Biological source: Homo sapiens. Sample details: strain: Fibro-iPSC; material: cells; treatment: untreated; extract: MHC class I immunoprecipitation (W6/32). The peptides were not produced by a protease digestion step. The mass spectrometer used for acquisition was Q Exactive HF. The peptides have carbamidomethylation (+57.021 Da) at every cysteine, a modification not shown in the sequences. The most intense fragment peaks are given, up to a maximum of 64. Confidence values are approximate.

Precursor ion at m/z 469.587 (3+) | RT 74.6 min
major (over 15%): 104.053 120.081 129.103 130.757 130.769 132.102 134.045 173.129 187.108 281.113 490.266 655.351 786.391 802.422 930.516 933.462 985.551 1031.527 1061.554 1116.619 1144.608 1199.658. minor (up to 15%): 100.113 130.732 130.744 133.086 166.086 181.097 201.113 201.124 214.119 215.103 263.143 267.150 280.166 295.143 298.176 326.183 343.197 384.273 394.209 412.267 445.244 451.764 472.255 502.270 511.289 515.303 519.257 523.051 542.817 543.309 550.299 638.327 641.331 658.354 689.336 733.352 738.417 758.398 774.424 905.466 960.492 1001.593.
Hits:
1. DVKFGADARALML - 0.99
Modifications: none; Share of listed intensity explained: 40%; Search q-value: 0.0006; From protein: 60 kDa heat shock protein, mitochondrial (HSPD1, P10809); Species: Homo sapiens
Peak labels: 104.053 (immonium M), 120.081 (immonium F), 132.102 (y1), 187.108 (a2), 215.103 (b2), 263.143 (y2), 343.197 (b3), 412.267 (internal ARAL), 472.255 (b4-H2O), 490.266 (b4), 638.327 (b12 2+), 733.352 (b7), 960.492 (b9), 1031.527 (b10), 1116.619 (a11), 1144.608 (b11)